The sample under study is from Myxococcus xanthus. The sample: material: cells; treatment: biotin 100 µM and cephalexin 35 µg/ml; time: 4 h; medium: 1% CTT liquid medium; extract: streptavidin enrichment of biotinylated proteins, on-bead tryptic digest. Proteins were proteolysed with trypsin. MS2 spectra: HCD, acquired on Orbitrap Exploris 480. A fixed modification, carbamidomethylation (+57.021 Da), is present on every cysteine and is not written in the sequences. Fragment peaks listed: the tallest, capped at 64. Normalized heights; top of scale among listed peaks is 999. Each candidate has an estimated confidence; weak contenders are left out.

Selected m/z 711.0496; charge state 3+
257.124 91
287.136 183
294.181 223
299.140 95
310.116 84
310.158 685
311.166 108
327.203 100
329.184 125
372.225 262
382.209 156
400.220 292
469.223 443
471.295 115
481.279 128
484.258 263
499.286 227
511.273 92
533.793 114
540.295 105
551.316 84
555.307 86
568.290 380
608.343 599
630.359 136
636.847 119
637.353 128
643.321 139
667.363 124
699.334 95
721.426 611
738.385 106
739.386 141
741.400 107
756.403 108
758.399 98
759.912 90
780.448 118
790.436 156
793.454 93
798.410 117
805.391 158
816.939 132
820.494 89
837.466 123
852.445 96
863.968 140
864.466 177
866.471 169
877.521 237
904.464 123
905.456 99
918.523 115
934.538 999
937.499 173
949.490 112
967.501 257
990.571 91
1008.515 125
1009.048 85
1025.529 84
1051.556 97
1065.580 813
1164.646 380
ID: ATGGIVGGK(+226.08)VMGGVLGGTVFK
Conf.: fairly high
Monoisotopic mass: 2130.1330 Da
Matched intensity: 62%
Backbone bonds with an ion: 13 of 20
Observed mass: 2130.127 Da
Peptide ends: one end was not made by the enzyme
Labelled peaks:
257.124 91 ?
287.136 183 b(4)
294.181 223 y(2)
299.140 95 ?
310.116 84 ?
310.158 685 ?
311.166 108 ?
327.203 100 int GGIV
329.184 125 int TGGI
372.225 262 a(5)
382.209 156 b(5)-H2O
400.220 292 b(5)
469.223 443 int GGK(+226.08)
471.295 115 a(6)
481.279 128 b(6)-H2O
484.258 263 b(9)++
499.286 227 b(6)
511.273 92 int GK(+226.08)V
533.793 114 b(10)++
540.295 105 ?
551.316 84 y(5)
555.307 86 ?
568.290 380 int VGGK(+226.08)
608.343 599 y(6)
630.359 136 ?
636.847 119 ?
637.353 128 ?
643.321 139 ?
667.363 124 ?
699.334 95 ?
721.426 611 y(7)
738.385 106 ?
739.386 141 ?
741.400 107 ?
756.403 108 ?
758.399 98 ?
759.912 90 y(13)++
780.448 118 ?
790.436 156 ?
793.454 93 ?
798.410 117 ?
805.391 158 ?
816.939 132 y(15)++
820.494 89 y(8)
837.466 123 ?
852.445 96 ?
863.968 140 ?
864.466 177 ?
866.471 169 y(16)++
877.521 237 y(9)
904.464 123 ?
905.456 99 ?
918.523 115 ?
934.538 999 y(10)
937.499 173 ?
949.490 112 b(9)-H2O
967.501 257 b(9)
990.571 91 ?
1008.515 125 ?
1009.048 85 ?
1025.529 84 ?
1051.556 97 ?
1065.580 813 y(11)
1164.646 380 y(12)